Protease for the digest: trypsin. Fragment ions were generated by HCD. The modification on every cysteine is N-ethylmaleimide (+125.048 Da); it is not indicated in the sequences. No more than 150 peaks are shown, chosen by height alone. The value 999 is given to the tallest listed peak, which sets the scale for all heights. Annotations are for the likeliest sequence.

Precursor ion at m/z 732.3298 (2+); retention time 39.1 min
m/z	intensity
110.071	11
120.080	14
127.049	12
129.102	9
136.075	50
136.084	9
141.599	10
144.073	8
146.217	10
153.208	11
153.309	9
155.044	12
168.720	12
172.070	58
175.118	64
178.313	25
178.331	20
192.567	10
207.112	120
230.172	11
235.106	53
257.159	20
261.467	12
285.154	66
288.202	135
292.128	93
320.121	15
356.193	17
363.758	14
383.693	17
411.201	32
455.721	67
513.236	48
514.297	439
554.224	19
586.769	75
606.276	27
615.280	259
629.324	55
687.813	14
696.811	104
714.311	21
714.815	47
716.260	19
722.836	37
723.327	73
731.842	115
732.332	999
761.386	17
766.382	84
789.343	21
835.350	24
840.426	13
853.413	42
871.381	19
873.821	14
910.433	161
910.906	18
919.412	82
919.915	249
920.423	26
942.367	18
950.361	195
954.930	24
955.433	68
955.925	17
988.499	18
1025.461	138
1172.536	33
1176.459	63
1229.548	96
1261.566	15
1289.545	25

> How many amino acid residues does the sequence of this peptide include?
Residues: 13.

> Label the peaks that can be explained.
| m/z | ion |
|---|---|
| 175.118 | y1 +R |
| 288.202 | y2 +I |
| 514.297 | y4 +PE |
| 629.324 | y5 +D |
| 766.382 | y6 +H |
| 383.693 | y6(2+) |
| 853.413 | y7 +S |
| 910.433 | y8 +G |
| 455.721 | y8(2+) |
| 1025.461 | y9 +D |
| 513.236 | y9(2+) |
| 1172.536 | y10 +F |
| 586.769 | y10(2+) |
| 1229.548 | y11 +G |
| 615.280 | y11(2+) |
| 696.811 | y12(2+) +Y |
| 235.106 | b2 +AY |
| 292.128 | b3 +G |
| 554.224 | b5 +FD |
| 950.361 | b9 |
| 1176.459 | b11 +PE |
| 1289.545 | b12 +I |
| 606.276 | y11-18(2+) |
| 687.813 | y12-18(2+) |
| 207.112 | a2 |
| 723.327 | precursor-18(2+) |
| 732.332 | precursor(2+) |
| 320.121 | GFD internal |
| 110.071 | immonium H |
| 120.080 | immonium F |
| 136.075 | immonium Y |

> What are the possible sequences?
AYGFDGSHDPEIR - almost certain, 99%

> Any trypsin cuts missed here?
Zero missed sites.

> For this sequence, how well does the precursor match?
Taking 732.3311 as the calculated m/z, the error equals -1.8 ppm.

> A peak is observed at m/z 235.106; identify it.
The ion b2 accounts for m/z 235.106: the first 2 residues (AY), charge 1+.